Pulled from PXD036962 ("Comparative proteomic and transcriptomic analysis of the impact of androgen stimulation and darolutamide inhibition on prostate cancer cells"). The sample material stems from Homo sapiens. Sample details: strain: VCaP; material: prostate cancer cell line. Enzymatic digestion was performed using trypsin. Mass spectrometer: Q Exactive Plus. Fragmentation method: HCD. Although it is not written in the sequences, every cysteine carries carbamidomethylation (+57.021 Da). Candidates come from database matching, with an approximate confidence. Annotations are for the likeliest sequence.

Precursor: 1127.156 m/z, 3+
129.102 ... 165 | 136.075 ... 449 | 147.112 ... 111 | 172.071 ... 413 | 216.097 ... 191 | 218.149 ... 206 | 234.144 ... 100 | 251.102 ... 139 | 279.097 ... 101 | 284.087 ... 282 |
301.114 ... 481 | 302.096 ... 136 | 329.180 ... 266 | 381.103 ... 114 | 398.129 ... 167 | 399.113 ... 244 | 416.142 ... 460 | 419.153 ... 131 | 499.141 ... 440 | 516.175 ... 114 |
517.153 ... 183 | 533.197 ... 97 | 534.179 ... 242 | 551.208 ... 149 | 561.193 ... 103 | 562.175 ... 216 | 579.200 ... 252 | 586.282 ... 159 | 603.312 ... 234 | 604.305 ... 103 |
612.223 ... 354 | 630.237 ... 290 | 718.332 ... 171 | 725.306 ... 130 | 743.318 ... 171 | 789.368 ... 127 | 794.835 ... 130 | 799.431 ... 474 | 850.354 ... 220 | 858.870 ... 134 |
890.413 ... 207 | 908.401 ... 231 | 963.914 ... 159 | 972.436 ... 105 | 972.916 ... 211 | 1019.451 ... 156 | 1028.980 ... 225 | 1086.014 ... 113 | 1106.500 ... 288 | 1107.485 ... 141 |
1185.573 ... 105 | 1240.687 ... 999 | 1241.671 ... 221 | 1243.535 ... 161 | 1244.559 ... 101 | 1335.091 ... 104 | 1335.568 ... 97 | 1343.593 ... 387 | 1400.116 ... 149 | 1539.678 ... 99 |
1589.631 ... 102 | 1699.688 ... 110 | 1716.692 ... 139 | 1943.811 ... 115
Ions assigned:
- 147.112: y1+ +K
- 218.149: y2+ +A
- 603.312: y5+ +QQE
- 718.332: y6+ +D
- 789.368: y7+ +A
- 890.413: y8+ +T
- 1019.451: y9+ +E
- 1106.500: y10+ +S
- 1243.535: y11+ +H
- 794.835: y14++ +DET
- 858.870: y15++ +Q
- 908.401: y16++ +V
- 972.436: y17++ +Q
- 1028.980: y18++ +L
- 1539.678: y26++
- 302.096: b3+ +GED
- 129.102: y1-H2O+
- 329.180: y3-H2O+
- 586.282: y5-NH3+
- 1699.688: y15-NH3+
- 850.354: y15-NH3++
- 963.914: y17-NH3++
- 284.087: b3-H2O+
- 136.075: immonium Y
First choice: GEDYICPNCTILQVQDETHSETADQQEAK (99%)
Elemental formula: C138H215N39O56S2 | Calculated mass: 3378.4616 Da | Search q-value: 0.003 | Protein's organism: Homo sapiens | Peptide ends: one end was not made by the enzyme | Order not shown by the fragments: G1-D3, Y4-I11, D16-T18, Q25-E27